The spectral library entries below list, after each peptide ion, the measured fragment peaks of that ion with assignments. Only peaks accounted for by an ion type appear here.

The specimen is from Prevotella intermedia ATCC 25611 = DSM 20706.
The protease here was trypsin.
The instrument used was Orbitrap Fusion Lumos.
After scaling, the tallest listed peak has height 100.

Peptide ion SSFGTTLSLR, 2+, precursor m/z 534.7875
(86.097 35) = imm L/I
(120.081 100) = imm F
(147.077 18) = a2
(175.072 16) = b2
(175.120 16) = y1
(177.103 3) = FG-CO internal
(187.145 5) = TL-CO internal
(197.130 3) = TL-H2O internal
(201.124 3) = LS internal
(205.098 7) = FG internal
(207.114 11) = SF-CO internal
(215.141 4) = TL internal
(235.108 3) = SF internal
(288.205 4) = y2
(304.132 11) = b3-H2O
(336.708 4) = y6-H2O++
(365.219 14) = y7-H2O++
(375.238 13) = y3
(438.754 13) = y8-H2O++
(482.269 3) = y9-H2O++
(488.323 15) = y4
(589.372 31) = y5
(690.420 22) = y6
(729.432 16) = y7-H2O
(747.442 77) = y7
(876.505 6) = y8-H2O
(894.512 32) = y8
Confidence in the match: 99%